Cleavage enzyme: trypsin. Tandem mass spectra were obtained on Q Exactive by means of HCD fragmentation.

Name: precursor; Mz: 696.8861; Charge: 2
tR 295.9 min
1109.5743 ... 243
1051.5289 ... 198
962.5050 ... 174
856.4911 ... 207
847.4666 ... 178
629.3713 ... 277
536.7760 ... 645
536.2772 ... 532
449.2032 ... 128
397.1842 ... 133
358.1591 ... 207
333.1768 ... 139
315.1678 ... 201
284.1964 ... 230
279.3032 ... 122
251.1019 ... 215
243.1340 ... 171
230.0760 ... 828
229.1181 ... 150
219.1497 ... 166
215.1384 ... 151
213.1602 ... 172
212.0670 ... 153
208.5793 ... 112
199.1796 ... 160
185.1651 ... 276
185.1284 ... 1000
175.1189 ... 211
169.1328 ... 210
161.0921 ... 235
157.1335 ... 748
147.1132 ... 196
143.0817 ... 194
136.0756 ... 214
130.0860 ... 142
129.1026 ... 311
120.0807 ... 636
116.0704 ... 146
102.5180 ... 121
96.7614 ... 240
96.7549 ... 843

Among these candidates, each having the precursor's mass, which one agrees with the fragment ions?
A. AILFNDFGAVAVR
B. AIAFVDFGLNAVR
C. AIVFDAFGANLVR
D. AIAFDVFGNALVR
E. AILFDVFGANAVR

(C)
Number of matched b and y ions: 2 for A, 3 for B, 6 for C, 3 for D and 2 for E.

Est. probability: 99%
Marked peaks: [(175.1189, "y1"), (629.3713, "y6"), (962.5050, "y9"), (1109.5743, "y10"), (185.1284, "b2"), (284.1964, "b3"), (157.1335, "a2"), (120.0807, "immonium F")]